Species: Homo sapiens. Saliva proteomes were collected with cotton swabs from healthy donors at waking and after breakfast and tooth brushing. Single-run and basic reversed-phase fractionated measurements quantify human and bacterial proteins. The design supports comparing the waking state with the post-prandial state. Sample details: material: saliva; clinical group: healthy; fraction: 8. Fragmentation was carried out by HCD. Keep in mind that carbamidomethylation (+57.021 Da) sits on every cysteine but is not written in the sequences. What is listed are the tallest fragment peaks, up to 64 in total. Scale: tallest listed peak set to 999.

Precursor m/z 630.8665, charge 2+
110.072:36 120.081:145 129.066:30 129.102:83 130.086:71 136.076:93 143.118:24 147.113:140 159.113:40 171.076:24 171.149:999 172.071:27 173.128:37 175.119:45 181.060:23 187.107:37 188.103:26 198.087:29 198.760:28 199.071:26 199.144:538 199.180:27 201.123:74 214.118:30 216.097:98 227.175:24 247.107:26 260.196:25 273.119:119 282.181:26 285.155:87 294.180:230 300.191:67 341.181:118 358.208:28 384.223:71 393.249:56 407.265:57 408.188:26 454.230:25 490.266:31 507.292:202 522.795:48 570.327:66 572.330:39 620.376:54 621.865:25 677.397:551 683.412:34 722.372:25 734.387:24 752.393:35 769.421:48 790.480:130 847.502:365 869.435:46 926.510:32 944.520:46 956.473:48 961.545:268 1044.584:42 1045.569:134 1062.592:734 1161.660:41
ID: VVTNGLGINVFK
Certainty: 0.99
Mods: none
Formula: C58H97N15O16
Monoisotopic mass: 1259.7238 Da
Bond coverage: 11 of 11
From protein: Nicotinamide phosphoribosyltransferase (NAMPT, P43490)
Species: Homo sapiens
Ions assigned:
110.072 36 unknown
120.081 145 imm(F)
129.066 30 unknown
129.102 83 y1-18
130.086 71 y1-17
136.076 93 unknown
143.118 24 unknown
147.113 140 y1
159.113 40 unknown
171.076 24 unknown
171.149 999 a2
172.071 27 internal-NG
173.128 37 internal-VT-28
175.119 45 unknown
181.060 23 unknown
187.107 37 unknown
188.103 26 internal-TN-28
198.087 29 internal-TN-18
198.760 28 unknown
199.071 26 unknown
199.144 538 b2
199.180 27 unknown
201.123 74 internal-VT
214.118 30 internal-NV
216.097 98 internal-TN
227.175 24 unknown
247.107 26 unknown
260.196 25 unknown
273.119 119 internal-TNG
282.181 26 b3-18
285.155 87 internal-NGL
294.180 230 y2
300.191 67 b3
341.181 118 unknown
358.208 28 unknown
384.223 71 internal-GINV
393.249 56 y3
407.265 57 unknown
408.188 26 unknown
454.230 25 b5-17
490.266 31 y4-17
507.292 202 y4
522.795 48 y10-18^2+
570.327 66 unknown
572.330 39 y11-18^2+
620.376 54 y5
621.865 25 parent-18^2+
677.397 551 y6
683.412 34 unknown
722.372 25 unknown
734.387 24 unknown
752.393 35 unknown
769.421 48 unknown
790.480 130 y7
847.502 365 y8
869.435 46 unknown
926.510 32 unknown
944.520 46 y9-17
956.473 48 unknown
961.545 268 y9
1044.584 42 y10-18
1045.569 134 y10-17
1062.592 734 y10
1161.660 41 y11